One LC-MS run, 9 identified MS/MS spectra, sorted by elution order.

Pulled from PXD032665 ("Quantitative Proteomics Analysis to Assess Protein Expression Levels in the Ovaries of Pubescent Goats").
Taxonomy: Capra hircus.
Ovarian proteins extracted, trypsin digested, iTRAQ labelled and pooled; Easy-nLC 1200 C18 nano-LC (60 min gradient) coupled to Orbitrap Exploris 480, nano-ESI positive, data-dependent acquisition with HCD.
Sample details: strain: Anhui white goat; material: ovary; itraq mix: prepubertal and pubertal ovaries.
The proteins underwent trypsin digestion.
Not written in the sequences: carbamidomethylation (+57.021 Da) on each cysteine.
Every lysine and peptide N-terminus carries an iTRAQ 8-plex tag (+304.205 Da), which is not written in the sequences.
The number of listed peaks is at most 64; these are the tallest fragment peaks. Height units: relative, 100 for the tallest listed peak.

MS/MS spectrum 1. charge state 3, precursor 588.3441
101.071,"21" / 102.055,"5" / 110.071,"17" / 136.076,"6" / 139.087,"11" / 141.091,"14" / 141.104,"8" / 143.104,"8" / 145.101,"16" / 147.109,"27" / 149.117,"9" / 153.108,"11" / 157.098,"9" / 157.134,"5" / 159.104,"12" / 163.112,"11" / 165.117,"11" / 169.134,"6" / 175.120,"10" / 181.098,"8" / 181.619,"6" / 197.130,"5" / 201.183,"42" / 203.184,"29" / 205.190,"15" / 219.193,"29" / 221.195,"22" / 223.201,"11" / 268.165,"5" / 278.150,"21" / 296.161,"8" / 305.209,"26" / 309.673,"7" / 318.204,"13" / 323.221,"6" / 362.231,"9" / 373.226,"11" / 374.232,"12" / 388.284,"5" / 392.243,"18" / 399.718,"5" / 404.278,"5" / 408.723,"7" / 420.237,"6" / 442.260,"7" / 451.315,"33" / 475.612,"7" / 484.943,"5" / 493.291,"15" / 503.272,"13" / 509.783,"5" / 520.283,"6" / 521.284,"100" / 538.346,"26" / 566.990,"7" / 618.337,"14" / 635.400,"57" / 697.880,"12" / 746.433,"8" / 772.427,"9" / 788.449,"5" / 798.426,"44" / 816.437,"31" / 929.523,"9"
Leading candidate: SEPPTLAQPSK (firm, 99%)
Calculated monoisotopic mass: 1762.0086 Da | Backbone bonds with an ion: 8 of 10 | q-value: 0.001
Fragment assignments:
101.071,"21" (Imm-Q) / 102.055,"5" (Imm-E) / 110.071,"17" (none) / 136.076,"6" (none) / 139.087,"11" (none) / 141.091,"14" (none) / 141.104,"8" (none) / 143.104,"8" (none) / 145.101,"16" (none) / 147.109,"27" (none) / 149.117,"9" (none) / 153.108,"11" (none) / 157.098,"9" (none) / 157.134,"5" (none) / 159.104,"12" (none) / 163.112,"11" (none) / 165.117,"11" (none) / 169.134,"6" (none) / 175.120,"10" (none) / 181.098,"8" (none) / 181.619,"6" (none) / 197.130,"5" (none) / 201.183,"42" (none) / 203.184,"29" (none) / 205.190,"15" (none) / 219.193,"29" (none) / 221.195,"22" (none) / 223.201,"11" (none) / 268.165,"5" (none) / 278.150,"21" (int PPT-18) / 296.161,"8" (int PPT) / 305.209,"26" (whole tag) / 309.673,"7" (none) / 318.204,"13" (y3(2+)) / 323.221,"6" (none) / 362.231,"9" (none) / 373.226,"11" (y4-18(2+)) / 374.232,"12" (none) / 388.284,"5" (none) / 392.243,"18" (b1) / 399.718,"5" (none) / 404.278,"5" (none) / 408.723,"7" (none) / 420.237,"6" (none) / 442.260,"7" (none) / 451.315,"33" (y1) / 475.612,"7" (none) / 484.943,"5" (none) / 493.291,"15" (a2) / 503.272,"13" (b2-18) / 509.783,"5" (none) / 520.283,"6" (none) / 521.284,"100" (b2) / 538.346,"26" (y2) / 566.990,"7" (none) / 618.337,"14" (b3) / 635.400,"57" (y3) / 697.880,"12" (none) / 746.433,"8" (y4-17) / 772.427,"9" (none) / 788.449,"5" (none) / 798.426,"44" (b5-18) / 816.437,"31" (b5) / 929.523,"9" (b6)

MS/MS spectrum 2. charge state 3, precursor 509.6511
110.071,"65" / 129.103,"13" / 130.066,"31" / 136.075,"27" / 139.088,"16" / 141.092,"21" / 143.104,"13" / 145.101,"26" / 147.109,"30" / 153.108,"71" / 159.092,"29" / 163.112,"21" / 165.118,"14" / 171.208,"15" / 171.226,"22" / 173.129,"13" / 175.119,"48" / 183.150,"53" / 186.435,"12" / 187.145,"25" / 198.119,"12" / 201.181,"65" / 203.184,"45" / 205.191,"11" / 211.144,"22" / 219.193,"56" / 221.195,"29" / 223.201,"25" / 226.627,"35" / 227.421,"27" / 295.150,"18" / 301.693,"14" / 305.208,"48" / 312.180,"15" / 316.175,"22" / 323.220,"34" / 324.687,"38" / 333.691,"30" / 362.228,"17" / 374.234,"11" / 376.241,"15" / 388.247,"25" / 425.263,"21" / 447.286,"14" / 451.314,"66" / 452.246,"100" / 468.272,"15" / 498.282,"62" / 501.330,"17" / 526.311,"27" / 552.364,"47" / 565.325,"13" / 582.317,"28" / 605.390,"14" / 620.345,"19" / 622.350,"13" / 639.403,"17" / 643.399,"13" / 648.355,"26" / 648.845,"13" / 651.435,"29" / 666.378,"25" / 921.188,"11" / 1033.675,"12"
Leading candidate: M(ox)ITPLVTK (firm, 99%)
Calculated monoisotopic mass: 1525.9363 Da | Backbone bonds with an ion: 6 of 7 | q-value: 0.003
Fragment assignments:
110.071,"65" (none) / 129.103,"13" (none) / 130.066,"31" (none) / 136.075,"27" (none) / 139.088,"16" (none) / 141.092,"21" (none) / 143.104,"13" (none) / 145.101,"26" (none) / 147.109,"30" (none) / 153.108,"71" (none) / 159.092,"29" (none) / 163.112,"21" (none) / 165.118,"14" (none) / 171.208,"15" (none) / 171.226,"22" (none) / 173.129,"13" (none) / 175.119,"48" (none) / 183.150,"53" (none) / 186.435,"12" (none) / 187.145,"25" (none) / 198.119,"12" (none) / 201.181,"65" (none) / 203.184,"45" (none) / 205.191,"11" (none) / 211.144,"22" (none) / 219.193,"56" (none) / 221.195,"29" (none) / 223.201,"25" (none) / 226.627,"35" (none) / 227.421,"27" (none) / 295.150,"18" (none) / 301.693,"14" (none) / 305.208,"48" (none) / 312.180,"15" (none) / 316.175,"22" (none) / 323.220,"34" (none) / 324.687,"38" (none) / 333.691,"30" (none) / 362.228,"17" (none) / 374.234,"11" (none) / 376.241,"15" (none) / 388.247,"25" (none) / 425.263,"21" (none) / 447.286,"14" (none) / 451.314,"66" (y1) / 452.246,"100" (b1) / 468.272,"15" (none) / 498.282,"62" (none) / 501.330,"17" (b2-64) / 526.311,"27" (none) / 552.364,"47" (y2) / 565.325,"13" (b2) / 582.317,"28" (none) / 605.390,"14" (none) / 620.345,"19" (none) / 622.350,"13" (none) / 639.403,"17" (none) / 643.399,"13" (none) / 648.355,"26" (none) / 648.845,"13" (none) / 651.435,"29" (y3) / 666.378,"25" (b3) / 921.188,"11" (none) / 1033.675,"12" (none)

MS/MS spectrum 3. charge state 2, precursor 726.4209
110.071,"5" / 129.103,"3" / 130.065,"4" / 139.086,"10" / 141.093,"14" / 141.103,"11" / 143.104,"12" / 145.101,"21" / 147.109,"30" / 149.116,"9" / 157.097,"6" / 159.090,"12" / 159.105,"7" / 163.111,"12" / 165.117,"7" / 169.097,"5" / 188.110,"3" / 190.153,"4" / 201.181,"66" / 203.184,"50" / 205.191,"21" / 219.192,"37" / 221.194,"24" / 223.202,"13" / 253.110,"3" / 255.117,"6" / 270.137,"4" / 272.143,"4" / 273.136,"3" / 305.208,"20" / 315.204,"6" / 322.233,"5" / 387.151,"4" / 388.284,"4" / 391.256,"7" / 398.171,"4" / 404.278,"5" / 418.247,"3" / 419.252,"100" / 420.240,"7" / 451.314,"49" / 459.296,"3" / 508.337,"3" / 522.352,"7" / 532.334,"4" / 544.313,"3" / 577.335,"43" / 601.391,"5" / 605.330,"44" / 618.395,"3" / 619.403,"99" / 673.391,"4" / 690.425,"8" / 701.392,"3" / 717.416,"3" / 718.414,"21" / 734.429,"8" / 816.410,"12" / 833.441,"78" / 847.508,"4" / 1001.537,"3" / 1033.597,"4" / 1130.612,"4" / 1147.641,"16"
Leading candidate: NWLDPAK (firm, 99%)
Calculated monoisotopic mass: 1450.8394 Da | Backbone bonds with an ion: 6 of 6 | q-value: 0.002
Fragment assignments:
110.071,"5" (none) / 129.103,"3" (none) / 130.065,"4" (none) / 139.086,"10" (none) / 141.093,"14" (none) / 141.103,"11" (int PA-28) / 143.104,"12" (none) / 145.101,"21" (none) / 147.109,"30" (none) / 149.116,"9" (none) / 157.097,"6" (none) / 159.090,"12" (Imm-W) / 159.105,"7" (none) / 163.111,"12" (none) / 165.117,"7" (none) / 169.097,"5" (int PA) / 188.110,"3" (none) / 190.153,"4" (none) / 201.181,"66" (none) / 203.184,"50" (none) / 205.191,"21" (none) / 219.192,"37" (none) / 221.194,"24" (none) / 223.202,"13" (none) / 253.110,"3" (none) / 255.117,"6" (none) / 270.137,"4" (none) / 272.143,"4" (none) / 273.136,"3" (none) / 305.208,"20" (whole tag) / 315.204,"6" (none) / 322.233,"5" (none) / 387.151,"4" (none) / 388.284,"4" (none) / 391.256,"7" (a1) / 398.171,"4" (none) / 404.278,"5" (none) / 418.247,"3" (none) / 419.252,"100" (b1) / 420.240,"7" (none) / 451.314,"49" (y1) / 459.296,"3" (none) / 508.337,"3" (none) / 522.352,"7" (y2) / 532.334,"4" (none) / 544.313,"3" (none) / 577.335,"43" (a2) / 601.391,"5" (y3-18) / 605.330,"44" (b2) / 618.395,"3" (none) / 619.403,"99" (y3) / 673.391,"4" (none) / 690.425,"8" (a3) / 701.392,"3" (b3-17) / 717.416,"3" (precursor-18(2+)) / 718.414,"21" (b3) / 734.429,"8" (y4) / 816.410,"12" (b4-17) / 833.441,"78" (b4) / 847.508,"4" (y5) / 1001.537,"3" (b6) / 1033.597,"4" (y6) / 1130.612,"4" (none) / 1147.641,"16" (none)

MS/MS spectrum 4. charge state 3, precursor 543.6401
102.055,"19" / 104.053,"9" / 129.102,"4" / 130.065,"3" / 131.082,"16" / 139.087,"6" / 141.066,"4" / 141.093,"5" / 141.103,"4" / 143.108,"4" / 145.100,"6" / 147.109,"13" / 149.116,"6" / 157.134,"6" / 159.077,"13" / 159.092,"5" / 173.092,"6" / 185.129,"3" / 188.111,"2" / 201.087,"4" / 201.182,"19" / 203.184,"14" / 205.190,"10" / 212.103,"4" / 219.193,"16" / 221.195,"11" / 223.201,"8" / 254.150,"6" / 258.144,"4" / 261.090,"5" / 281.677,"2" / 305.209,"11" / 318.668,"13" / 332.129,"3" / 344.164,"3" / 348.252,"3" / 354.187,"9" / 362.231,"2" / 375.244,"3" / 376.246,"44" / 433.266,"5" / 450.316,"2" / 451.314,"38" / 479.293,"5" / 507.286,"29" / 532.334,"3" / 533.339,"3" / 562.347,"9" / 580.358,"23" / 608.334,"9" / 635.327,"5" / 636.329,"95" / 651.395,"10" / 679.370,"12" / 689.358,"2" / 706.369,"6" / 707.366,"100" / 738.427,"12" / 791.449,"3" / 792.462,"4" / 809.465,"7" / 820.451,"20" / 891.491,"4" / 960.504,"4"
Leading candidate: AMEALASAEK (firm, 99%)
Calculated monoisotopic mass: 1627.9065 Da | Backbone bonds with an ion: 9 of 9 | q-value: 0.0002
Fragment assignments:
102.055,"19" (Imm-E) / 104.053,"9" (Imm-M) / 129.102,"4" (none) / 130.065,"3" (none) / 131.082,"16" (int AS-28) / 139.087,"6" (none) / 141.066,"4" (int AS-18) / 141.093,"5" (none) / 141.103,"4" (none) / 143.108,"4" (none) / 145.100,"6" (none) / 147.109,"13" (none) / 149.116,"6" (none) / 157.134,"6" (int AL-28) / 159.077,"13" (int AS) / 159.092,"5" (none) / 173.092,"6" (int EA-28) / 185.129,"3" (int AL) / 188.111,"2" (none) / 201.087,"4" (int EA) / 201.182,"19" (none) / 203.184,"14" (none) / 205.190,"10" (none) / 212.103,"4" (none) / 219.193,"16" (none) / 221.195,"11" (none) / 223.201,"8" (none) / 254.150,"6" (none) / 258.144,"4" (none) / 261.090,"5" (int ME) / 281.677,"2" (y2-18(2+)) / 305.209,"11" (whole tag) / 318.668,"13" (none) / 332.129,"3" (int MEA) / 344.164,"3" (none) / 348.252,"3" (a1) / 354.187,"9" (none) / 362.231,"2" (none) / 375.244,"3" (none) / 376.246,"44" (b1) / 433.266,"5" (none) / 450.316,"2" (none) / 451.314,"38" (y1) / 479.293,"5" (a2) / 507.286,"29" (b2) / 532.334,"3" (none) / 533.339,"3" (none) / 562.347,"9" (y2-18) / 580.358,"23" (y2) / 608.334,"9" (a3) / 635.327,"5" (none) / 636.329,"95" (b3) / 651.395,"10" (y3) / 679.370,"12" (a4) / 689.358,"2" (b4-18) / 706.369,"6" (none) / 707.366,"100" (b4) / 738.427,"12" (y4) / 791.449,"3" (y5-18) / 792.462,"4" (none) / 809.465,"7" (y5) / 820.451,"20" (b5) / 891.491,"4" (b6) / 960.504,"4" (b7-18)

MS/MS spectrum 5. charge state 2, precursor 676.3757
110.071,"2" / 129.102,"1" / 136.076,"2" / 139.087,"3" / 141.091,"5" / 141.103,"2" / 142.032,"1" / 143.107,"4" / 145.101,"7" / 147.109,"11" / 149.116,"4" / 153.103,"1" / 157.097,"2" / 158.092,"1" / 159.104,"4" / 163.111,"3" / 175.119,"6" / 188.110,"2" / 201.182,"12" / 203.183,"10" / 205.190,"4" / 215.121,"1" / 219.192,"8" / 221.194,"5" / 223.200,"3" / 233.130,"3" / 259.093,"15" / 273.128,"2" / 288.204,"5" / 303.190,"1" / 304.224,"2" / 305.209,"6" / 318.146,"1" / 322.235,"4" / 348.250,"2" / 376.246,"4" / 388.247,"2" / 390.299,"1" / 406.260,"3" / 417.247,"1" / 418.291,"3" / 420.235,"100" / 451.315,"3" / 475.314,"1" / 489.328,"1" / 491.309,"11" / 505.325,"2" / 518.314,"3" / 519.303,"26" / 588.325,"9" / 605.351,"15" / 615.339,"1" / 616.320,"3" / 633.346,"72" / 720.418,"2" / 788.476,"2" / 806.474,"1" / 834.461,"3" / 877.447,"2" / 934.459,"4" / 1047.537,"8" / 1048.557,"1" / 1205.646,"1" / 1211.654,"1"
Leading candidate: LGPYAEELR (good, 90%)
Calculated monoisotopic mass: 1350.7450 Da | Backbone bonds with an ion: 6 of 8 | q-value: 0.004
Fragment assignments:
110.071,"2" (none) / 129.102,"1" (none) / 136.076,"2" (Imm-Y) / 139.087,"3" (none) / 141.091,"5" (none) / 141.103,"2" (none) / 142.032,"1" (none) / 143.107,"4" (none) / 145.101,"7" (none) / 147.109,"11" (none) / 149.116,"4" (none) / 153.103,"1" (none) / 157.097,"2" (none) / 158.092,"1" (y1-17) / 159.104,"4" (none) / 163.111,"3" (none) / 175.119,"6" (y1) / 188.110,"2" (none) / 201.182,"12" (none) / 203.183,"10" (none) / 205.190,"4" (none) / 215.121,"1" (none) / 219.192,"8" (none) / 221.194,"5" (none) / 223.200,"3" (none) / 233.130,"3" (none) / 259.093,"15" (none) / 273.128,"2" (none) / 288.204,"5" (y2) / 303.190,"1" (none) / 304.224,"2" (none) / 305.209,"6" (none) / 318.146,"1" (none) / 322.235,"4" (none) / 348.250,"2" (none) / 376.246,"4" (none) / 388.247,"2" (none) / 390.299,"1" (a1) / 406.260,"3" (none) / 417.247,"1" (y3) / 418.291,"3" (b1) / 420.235,"100" (none) / 451.315,"3" (none) / 475.314,"1" (b2) / 489.328,"1" (none) / 491.309,"11" (none) / 505.325,"2" (none) / 518.314,"3" (none) / 519.303,"26" (none) / 588.325,"9" (none) / 605.351,"15" (none) / 615.339,"1" (none) / 616.320,"3" (none) / 633.346,"72" (none) / 720.418,"2" (none) / 788.476,"2" (b5-18) / 806.474,"1" (b5) / 834.461,"3" (none) / 877.447,"2" (y7) / 934.459,"4" (y8) / 1047.537,"8" (none) / 1048.557,"1" (none) / 1205.646,"1" (none) / 1211.654,"1" (none)

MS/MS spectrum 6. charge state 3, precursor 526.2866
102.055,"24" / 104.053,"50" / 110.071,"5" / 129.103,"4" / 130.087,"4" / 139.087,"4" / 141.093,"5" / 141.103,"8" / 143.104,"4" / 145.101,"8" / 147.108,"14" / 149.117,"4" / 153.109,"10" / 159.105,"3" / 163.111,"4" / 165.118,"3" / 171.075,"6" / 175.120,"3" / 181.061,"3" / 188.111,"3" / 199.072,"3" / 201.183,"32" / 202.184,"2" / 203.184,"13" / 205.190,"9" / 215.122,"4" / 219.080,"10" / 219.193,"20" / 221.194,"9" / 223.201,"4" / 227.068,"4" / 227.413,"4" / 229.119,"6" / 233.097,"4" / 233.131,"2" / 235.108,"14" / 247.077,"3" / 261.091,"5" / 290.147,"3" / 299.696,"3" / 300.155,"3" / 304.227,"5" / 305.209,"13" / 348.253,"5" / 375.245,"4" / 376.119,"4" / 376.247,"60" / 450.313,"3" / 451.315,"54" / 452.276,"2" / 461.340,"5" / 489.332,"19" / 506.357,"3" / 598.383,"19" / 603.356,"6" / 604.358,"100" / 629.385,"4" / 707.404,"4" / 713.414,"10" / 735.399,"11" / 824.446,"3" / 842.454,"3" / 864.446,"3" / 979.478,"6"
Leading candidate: ALDMEDFK (firm, 99%)
Calculated monoisotopic mass: 1575.8428 Da | Backbone bonds with an ion: 7 of 7 | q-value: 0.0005
Fragment assignments:
102.055,"24" (Imm-E) / 104.053,"50" (Imm-M) / 110.071,"5" (none) / 129.103,"4" (none) / 130.087,"4" (none) / 139.087,"4" (none) / 141.093,"5" (none) / 141.103,"8" (none) / 143.104,"4" (none) / 145.101,"8" (none) / 147.108,"14" (none) / 149.117,"4" (none) / 153.109,"10" (none) / 159.105,"3" (none) / 163.111,"4" (none) / 165.118,"3" (none) / 171.075,"6" (none) / 175.120,"3" (none) / 181.061,"3" (none) / 188.111,"3" (none) / 199.072,"3" (none) / 201.183,"32" (none) / 202.184,"2" (none) / 203.184,"13" (none) / 205.190,"9" (none) / 215.122,"4" (none) / 219.080,"10" (none) / 219.193,"20" (none) / 221.194,"9" (none) / 223.201,"4" (none) / 227.068,"4" (none) / 227.413,"4" (none) / 229.119,"6" (int LD) / 233.097,"4" (none) / 233.131,"2" (none) / 235.108,"14" (none) / 247.077,"3" (none) / 261.091,"5" (int ME) / 290.147,"3" (none) / 299.696,"3" (y2(2+)) / 300.155,"3" (none) / 304.227,"5" (none) / 305.209,"13" (whole tag) / 348.253,"5" (a1) / 375.245,"4" (none) / 376.119,"4" (int DME) / 376.247,"60" (b1) / 450.313,"3" (none) / 451.315,"54" (y1) / 452.276,"2" (none) / 461.340,"5" (a2) / 489.332,"19" (b2) / 506.357,"3" (none) / 598.383,"19" (y2) / 603.356,"6" (none) / 604.358,"100" (b3) / 629.385,"4" (none) / 707.404,"4" (a4) / 713.414,"10" (y3) / 735.399,"11" (b4) / 824.446,"3" (y4-18) / 842.454,"3" (y4) / 864.446,"3" (b5) / 979.478,"6" (b6)

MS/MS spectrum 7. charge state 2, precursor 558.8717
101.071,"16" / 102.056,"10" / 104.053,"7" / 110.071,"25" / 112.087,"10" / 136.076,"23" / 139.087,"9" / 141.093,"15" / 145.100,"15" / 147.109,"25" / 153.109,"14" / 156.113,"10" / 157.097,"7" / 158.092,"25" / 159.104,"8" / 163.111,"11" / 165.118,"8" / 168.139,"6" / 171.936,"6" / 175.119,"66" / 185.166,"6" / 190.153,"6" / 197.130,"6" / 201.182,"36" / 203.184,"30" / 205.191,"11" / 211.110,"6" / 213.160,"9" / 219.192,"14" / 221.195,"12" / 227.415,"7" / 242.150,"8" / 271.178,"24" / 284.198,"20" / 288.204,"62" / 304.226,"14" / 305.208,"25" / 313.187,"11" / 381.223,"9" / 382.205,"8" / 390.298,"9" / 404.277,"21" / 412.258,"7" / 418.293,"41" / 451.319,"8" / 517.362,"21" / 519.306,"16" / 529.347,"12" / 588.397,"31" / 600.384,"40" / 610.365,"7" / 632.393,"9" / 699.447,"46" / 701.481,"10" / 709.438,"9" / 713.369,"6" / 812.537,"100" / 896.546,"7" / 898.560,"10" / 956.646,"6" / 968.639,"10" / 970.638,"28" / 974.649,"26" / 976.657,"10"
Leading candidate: LVALQLR (good, 95%)
Calculated monoisotopic mass: 1115.7333 Da | Backbone bonds with an ion: 6 of 6 | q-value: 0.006
Fragment assignments:
101.071,"16" (Imm-Q) / 102.056,"10" (none) / 104.053,"7" (none) / 110.071,"25" (none) / 112.087,"10" (Imm-R-17) / 136.076,"23" (none) / 139.087,"9" (none) / 141.093,"15" (none) / 145.100,"15" (none) / 147.109,"25" (none) / 153.109,"14" (none) / 156.113,"10" (none) / 157.097,"7" (none) / 158.092,"25" (y1-17) / 159.104,"8" (none) / 163.111,"11" (none) / 165.118,"8" (none) / 168.139,"6" (none) / 171.936,"6" (none) / 175.119,"66" (y1) / 185.166,"6" (none) / 190.153,"6" (none) / 197.130,"6" (none) / 201.182,"36" (none) / 203.184,"30" (none) / 205.191,"11" (none) / 211.110,"6" (none) / 213.160,"9" (none) / 219.192,"14" (none) / 221.195,"12" (none) / 227.415,"7" (none) / 242.150,"8" (none) / 271.178,"24" (y2-17) / 284.198,"20" (int VAL) / 288.204,"62" (y2) / 304.226,"14" (none) / 305.208,"25" (whole tag) / 313.187,"11" (int ALQ) / 381.223,"9" (none) / 382.205,"8" (none) / 390.298,"9" (a1) / 404.277,"21" (none) / 412.258,"7" (none) / 418.293,"41" (b1) / 451.319,"8" (none) / 517.362,"21" (b2) / 519.306,"16" (none) / 529.347,"12" (y4) / 588.397,"31" (b3) / 600.384,"40" (y5) / 610.365,"7" (none) / 632.393,"9" (none) / 699.447,"46" (y6) / 701.481,"10" (b4) / 709.438,"9" (none) / 713.369,"6" (none) / 812.537,"100" (none) / 896.546,"7" (none) / 898.560,"10" (none) / 956.646,"6" (none) / 968.639,"10" (none) / 970.638,"28" (none) / 974.649,"26" (none) / 976.657,"10" (none)

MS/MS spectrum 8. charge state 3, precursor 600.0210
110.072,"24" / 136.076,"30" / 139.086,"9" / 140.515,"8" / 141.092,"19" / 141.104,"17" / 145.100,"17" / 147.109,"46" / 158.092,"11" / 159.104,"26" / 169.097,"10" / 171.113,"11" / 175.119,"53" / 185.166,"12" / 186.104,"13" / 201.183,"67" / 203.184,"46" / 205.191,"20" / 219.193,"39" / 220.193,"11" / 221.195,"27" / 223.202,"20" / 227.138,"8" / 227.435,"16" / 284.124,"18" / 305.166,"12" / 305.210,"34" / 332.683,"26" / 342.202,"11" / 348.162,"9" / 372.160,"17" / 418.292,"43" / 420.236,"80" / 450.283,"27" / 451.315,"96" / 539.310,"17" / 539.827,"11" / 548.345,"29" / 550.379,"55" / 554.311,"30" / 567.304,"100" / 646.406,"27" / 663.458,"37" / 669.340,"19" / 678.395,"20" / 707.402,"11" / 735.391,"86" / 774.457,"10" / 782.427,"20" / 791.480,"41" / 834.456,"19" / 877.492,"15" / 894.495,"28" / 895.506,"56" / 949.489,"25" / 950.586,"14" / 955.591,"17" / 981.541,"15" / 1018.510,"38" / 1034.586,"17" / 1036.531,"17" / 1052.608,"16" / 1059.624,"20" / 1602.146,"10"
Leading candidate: DFPAVDSVLVK (firm, 99%)
Calculated monoisotopic mass: 1797.0498 Da | Backbone bonds with an ion: 9 of 10 | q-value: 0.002
Fragment assignments:
110.072,"24" (none) / 136.076,"30" (none) / 139.086,"9" (none) / 140.515,"8" (none) / 141.092,"19" (none) / 141.104,"17" (none) / 145.100,"17" (none) / 147.109,"46" (none) / 158.092,"11" (none) / 159.104,"26" (none) / 169.097,"10" (none) / 171.113,"11" (none) / 175.119,"53" (none) / 185.166,"12" (none) / 186.104,"13" (none) / 201.183,"67" (none) / 203.184,"46" (none) / 205.191,"20" (none) / 219.193,"39" (none) / 220.193,"11" (none) / 221.195,"27" (none) / 223.202,"20" (none) / 227.138,"8" (none) / 227.435,"16" (none) / 284.124,"18" (none) / 305.166,"12" (none) / 305.210,"34" (whole tag) / 332.683,"26" (none) / 342.202,"11" (none) / 348.162,"9" (none) / 372.160,"17" (none) / 418.292,"43" (none) / 420.236,"80" (b1) / 450.283,"27" (none) / 451.315,"96" (y1) / 539.310,"17" (a2) / 539.827,"11" (none) / 548.345,"29" (none) / 550.379,"55" (y2) / 554.311,"30" (none) / 567.304,"100" (b2) / 646.406,"27" (none) / 663.458,"37" (y3) / 669.340,"19" (none) / 678.395,"20" (none) / 707.402,"11" (none) / 735.391,"86" (b4) / 774.457,"10" (none) / 782.427,"20" (none) / 791.480,"41" (none) / 834.456,"19" (b5) / 877.492,"15" (none) / 894.495,"28" (none) / 895.506,"56" (none) / 949.489,"25" (b6) / 950.586,"14" (none) / 955.591,"17" (none) / 981.541,"15" (none) / 1018.510,"38" (b7-18) / 1034.586,"17" (none) / 1036.531,"17" (b7) / 1052.608,"16" (none) / 1059.624,"20" (none) / 1602.146,"10" (none)

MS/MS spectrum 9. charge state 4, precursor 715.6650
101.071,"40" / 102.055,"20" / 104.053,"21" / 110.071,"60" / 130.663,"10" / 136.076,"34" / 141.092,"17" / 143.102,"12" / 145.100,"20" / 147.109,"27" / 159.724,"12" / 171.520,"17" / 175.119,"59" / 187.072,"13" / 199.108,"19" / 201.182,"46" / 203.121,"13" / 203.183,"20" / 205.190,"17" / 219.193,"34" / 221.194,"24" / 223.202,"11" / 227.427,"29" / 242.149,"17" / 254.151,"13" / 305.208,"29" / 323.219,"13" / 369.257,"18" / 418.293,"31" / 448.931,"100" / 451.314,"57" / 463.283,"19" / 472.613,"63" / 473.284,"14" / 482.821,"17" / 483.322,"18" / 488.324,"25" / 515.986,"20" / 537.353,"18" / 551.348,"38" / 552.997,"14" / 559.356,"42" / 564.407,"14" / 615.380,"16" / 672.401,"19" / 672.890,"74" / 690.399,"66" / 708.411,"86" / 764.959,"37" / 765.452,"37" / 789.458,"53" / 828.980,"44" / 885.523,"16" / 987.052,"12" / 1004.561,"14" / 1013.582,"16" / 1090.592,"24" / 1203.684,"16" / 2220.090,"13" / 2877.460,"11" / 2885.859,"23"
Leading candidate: KVQHQDALQISDVVMASLLR (firm, 99%)
Calculated monoisotopic mass: 2858.6262 Da | Backbone bonds with an ion: 14 of 19 | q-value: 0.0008
Fragment assignments:
101.071,"40" (Imm-Q) / 102.055,"20" (none) / 104.053,"21" (Imm-M) / 110.071,"60" (Imm-H) / 130.663,"10" (none) / 136.076,"34" (none) / 141.092,"17" (none) / 143.102,"12" (none) / 145.100,"20" (none) / 147.109,"27" (none) / 159.724,"12" (none) / 171.520,"17" (none) / 175.119,"59" (y1) / 187.072,"13" (int DA) / 199.108,"19" (none) / 201.182,"46" (none) / 203.121,"13" (none) / 203.183,"20" (none) / 205.190,"17" (none) / 219.193,"34" (none) / 221.194,"24" (none) / 223.202,"11" (none) / 227.427,"29" (none) / 242.149,"17" (int LQ) / 254.151,"13" (none) / 305.208,"29" (none) / 323.219,"13" (none) / 369.257,"18" (b1(2+)) / 418.293,"31" (none) / 448.931,"100" (b6(3+)) / 451.314,"57" (none) / 463.283,"19" (none) / 472.613,"63" (b7(3+)) / 473.284,"14" (none) / 482.821,"17" (b3(2+)) / 483.322,"18" (b3(2+) 13C) / 488.324,"25" (y4) / 515.986,"20" (none) / 537.353,"18" (none) / 551.348,"38" (b4(2+)) / 552.997,"14" (b9(3+)) / 559.356,"42" (y5) / 564.407,"14" (none) / 615.380,"16" (b5(2+)) / 672.401,"19" (none) / 672.890,"74" (b6(2+)) / 690.399,"66" (y6) / 708.411,"86" (b7(2+)) / 764.959,"37" (b8(2+)) / 765.452,"37" (none) / 789.458,"53" (y7) / 828.980,"44" (b9(2+)) / 885.523,"16" (b10(2+)) / 987.052,"12" (none) / 1004.561,"14" (none) / 1013.582,"16" (none) / 1090.592,"24" (y10) / 1203.684,"16" (y11) / 2220.090,"13" (none) / 2877.460,"11" (none) / 2885.859,"23" (none)